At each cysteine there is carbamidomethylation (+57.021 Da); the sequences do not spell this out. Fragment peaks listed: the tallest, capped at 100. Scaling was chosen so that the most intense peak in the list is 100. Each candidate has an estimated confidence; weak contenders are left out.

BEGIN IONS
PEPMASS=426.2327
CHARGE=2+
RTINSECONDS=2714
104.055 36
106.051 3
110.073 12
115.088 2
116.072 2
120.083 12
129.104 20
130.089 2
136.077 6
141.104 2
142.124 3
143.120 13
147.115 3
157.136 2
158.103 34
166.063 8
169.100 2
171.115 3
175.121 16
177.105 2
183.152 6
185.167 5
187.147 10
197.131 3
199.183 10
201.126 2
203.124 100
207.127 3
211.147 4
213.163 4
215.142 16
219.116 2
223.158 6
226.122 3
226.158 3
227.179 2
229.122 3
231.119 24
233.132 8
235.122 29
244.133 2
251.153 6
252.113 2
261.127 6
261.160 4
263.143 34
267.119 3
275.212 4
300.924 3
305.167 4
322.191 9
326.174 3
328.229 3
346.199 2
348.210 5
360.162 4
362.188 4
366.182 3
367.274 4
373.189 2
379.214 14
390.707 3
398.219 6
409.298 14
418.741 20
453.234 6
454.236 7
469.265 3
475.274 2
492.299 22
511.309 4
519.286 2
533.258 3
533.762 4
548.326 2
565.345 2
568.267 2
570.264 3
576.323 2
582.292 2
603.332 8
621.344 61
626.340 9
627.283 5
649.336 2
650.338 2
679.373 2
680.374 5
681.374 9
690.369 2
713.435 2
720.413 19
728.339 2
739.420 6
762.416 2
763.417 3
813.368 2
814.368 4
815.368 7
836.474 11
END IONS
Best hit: MVEIGFR (near certain)
Modified residues: none
Cleavages seen: 6 of 6
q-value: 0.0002
Peak identities:
175.121	y1 +R
322.191	y2 +F
379.214	y3 +G
492.299	y4 +I
621.344	y5 +E
720.413	y6 +V
231.119	b2 +MV
360.162	b3 +E
305.167	y2-NH3
362.188	y3-NH3
475.274	y4-NH3
603.332	y5-H2O
203.124	a2
143.120	int IG-CO
171.115	int IG
201.126	int VE-CO
229.122	int VE
104.055	Imm-M
120.083	Imm-F

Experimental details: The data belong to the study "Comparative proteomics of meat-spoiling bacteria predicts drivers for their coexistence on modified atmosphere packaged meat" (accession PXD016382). Experimental condition: material: bacterial cells; medium: meat simulation medium; time: exponential growth phase. Proteolytic enzyme: trypsin. Instrument used: Q Exactive HF-X. Fragmentation used: HCD.